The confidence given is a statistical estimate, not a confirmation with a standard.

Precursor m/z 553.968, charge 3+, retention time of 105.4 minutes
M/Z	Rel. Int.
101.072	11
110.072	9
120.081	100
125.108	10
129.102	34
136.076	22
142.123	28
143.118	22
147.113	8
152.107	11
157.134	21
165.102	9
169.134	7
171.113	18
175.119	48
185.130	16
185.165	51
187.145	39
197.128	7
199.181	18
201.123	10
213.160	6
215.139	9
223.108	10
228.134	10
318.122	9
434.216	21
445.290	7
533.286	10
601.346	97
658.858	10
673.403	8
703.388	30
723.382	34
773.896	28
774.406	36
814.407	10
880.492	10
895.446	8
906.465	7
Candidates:
1. LTEDTRQLGLVVC[+57.0215]R (confidence 99%)
Molecular formula: C69H122N22O23S; Monoisotopic mass: 1658.8774 Da; Intensity explained: 41%; Bond coverage: 8 of 13; From protein: U6 snRNA-associated Sm-like protein LSm7 (LSM7, Q9UK45); Species: Homo sapiens
Peak labels: 175.119 [y1] | 434.216 [y3] | 533.286 [y4] | 703.388 [y6] | 601.346 [y10(2+)] | 658.858 [y11(2+)] | 723.382 [y12(2+)] | 773.896 [y13(2+)] | 215.139 [b2] | 318.122 [y2-17] | 197.128 [b2-18] | 187.145 [a2] | 101.072 [Q immonium]

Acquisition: The sample was taken from Homo sapiens. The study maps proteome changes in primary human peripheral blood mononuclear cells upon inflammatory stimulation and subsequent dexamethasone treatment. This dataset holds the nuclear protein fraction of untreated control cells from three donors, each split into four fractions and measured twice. Conditions of this sample: material: peripheral blood mononuclear cells; treatment: untreated control; extract: nuclear proteins; method: Q Exactive LC-MS/MS. Digest: trypsin. Fragmentation by HCD.